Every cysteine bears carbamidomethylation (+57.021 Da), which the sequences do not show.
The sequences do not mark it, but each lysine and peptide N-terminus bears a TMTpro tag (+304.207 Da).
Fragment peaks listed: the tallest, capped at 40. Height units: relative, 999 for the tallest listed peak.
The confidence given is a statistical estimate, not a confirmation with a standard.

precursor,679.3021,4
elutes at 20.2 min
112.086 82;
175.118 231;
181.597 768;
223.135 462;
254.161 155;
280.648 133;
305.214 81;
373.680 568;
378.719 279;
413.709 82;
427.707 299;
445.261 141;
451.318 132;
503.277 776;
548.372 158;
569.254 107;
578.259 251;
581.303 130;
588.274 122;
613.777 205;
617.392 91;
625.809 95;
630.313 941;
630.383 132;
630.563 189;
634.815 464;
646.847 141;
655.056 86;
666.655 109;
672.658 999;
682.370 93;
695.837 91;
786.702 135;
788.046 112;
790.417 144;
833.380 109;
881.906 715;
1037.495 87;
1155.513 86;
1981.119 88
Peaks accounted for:
mz,ion
175.118,y1
445.261,y4
223.135,y4++
280.648,y5++
373.680,y7++
427.707,b4++
695.837,b10++
1155.513,y12-H3PO4
578.259,y12-H3PO4++
613.777,y13-H3PO4++
833.380,y18-H3PO4++
881.906,y19-H3PO4++
503.277,b2-H3PO4
378.719,b4-H3PO4++
646.847,b10-H3PO4++
682.370,b11-H3PO4++
254.161,int. PR
112.086,Imm-R-NH3
305.214,intact tag
Likeliest peptide: ES(ph)PRPPAAAEAPAGS(ph)DGEDGGRR
Certainty: strong
PTMs: phosphorylation on S2 and phosphorylation on S15
Theoretical neutral mass: 2713.1819 Da
Matched intensity: 49%
Backbone bonds with an ion: 6 of 22
Measured neutral mass: 2713.179 Da
Residues whose order the peaks leave open: E1-R4, P5-E10, A11-D16, G17-E18, G20-R22

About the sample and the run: Material from Mus musculus was analysed. Conditions of this sample: strain: Collaborative Cross strains (mixed in multiplex); material: heart; treatment: fasted 6 hours; extract: Fe-NTA phosphopeptide enrichment; multiplexed samples: male and female mice of 58 Collaborative Cross strains plus pooled reference. Proteins were cut into peptides with trypsin. The data were collected using HCD fragmentation.